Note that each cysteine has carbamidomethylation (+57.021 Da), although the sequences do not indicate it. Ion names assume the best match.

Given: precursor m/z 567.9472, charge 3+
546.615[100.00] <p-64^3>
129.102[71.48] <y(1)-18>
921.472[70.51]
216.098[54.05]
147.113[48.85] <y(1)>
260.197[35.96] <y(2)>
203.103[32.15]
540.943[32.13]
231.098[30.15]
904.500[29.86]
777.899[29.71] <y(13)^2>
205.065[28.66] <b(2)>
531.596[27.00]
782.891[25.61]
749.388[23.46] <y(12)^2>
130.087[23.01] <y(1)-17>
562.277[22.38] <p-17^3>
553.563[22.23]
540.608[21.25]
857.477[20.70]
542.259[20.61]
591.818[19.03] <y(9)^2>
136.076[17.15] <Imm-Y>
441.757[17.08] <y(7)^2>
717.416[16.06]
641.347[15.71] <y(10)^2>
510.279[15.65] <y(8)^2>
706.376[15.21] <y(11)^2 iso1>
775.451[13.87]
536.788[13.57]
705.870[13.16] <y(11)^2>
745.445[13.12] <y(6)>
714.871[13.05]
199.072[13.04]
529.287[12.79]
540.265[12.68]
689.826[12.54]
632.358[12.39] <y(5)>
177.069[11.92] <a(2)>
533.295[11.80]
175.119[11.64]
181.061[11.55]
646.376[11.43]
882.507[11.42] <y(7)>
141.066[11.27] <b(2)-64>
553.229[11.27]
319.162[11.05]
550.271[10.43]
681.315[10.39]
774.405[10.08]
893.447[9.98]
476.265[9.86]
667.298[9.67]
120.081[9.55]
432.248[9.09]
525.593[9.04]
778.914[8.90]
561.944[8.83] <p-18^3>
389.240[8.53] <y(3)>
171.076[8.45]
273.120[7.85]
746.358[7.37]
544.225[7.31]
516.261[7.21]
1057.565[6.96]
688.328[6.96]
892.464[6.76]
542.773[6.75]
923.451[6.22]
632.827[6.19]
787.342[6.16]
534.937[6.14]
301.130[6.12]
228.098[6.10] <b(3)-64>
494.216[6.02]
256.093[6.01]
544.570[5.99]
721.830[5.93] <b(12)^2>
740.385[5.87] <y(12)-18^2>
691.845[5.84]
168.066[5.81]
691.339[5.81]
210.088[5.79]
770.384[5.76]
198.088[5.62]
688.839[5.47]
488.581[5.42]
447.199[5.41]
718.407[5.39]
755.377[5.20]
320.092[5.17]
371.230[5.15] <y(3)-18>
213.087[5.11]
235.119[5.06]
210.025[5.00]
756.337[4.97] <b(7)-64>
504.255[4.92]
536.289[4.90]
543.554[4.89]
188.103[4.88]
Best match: M(ox)GSEVYHHLKDEIK [99%]
Molecular formula: C74H116N20O24S
Mass error: +0.3 ppm
Intensity explained: 41%
Bonds covered: 12 of 13
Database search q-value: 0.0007
Protein: Enolase (WBGene00096341, A0A2A6CXA8)
Organism: Pristionchus pacificus
Precursor neutral mass: 1700.820 Da
Stretches of unproven order: K10-D11

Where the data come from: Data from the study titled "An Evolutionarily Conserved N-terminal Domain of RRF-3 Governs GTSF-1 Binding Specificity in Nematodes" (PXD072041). Organisms in this study: Caenorhabditis briggsae and Pristionchus pacificus. The sample: material: whole animals (gravid adults); genotype: wild type; treatment: IgG control (rabbit IgG); time: adult; extract: immunoprecipitation. Proteolytic enzyme: trypsin. Instrument: Q Exactive Plus (fragmentation by HCD).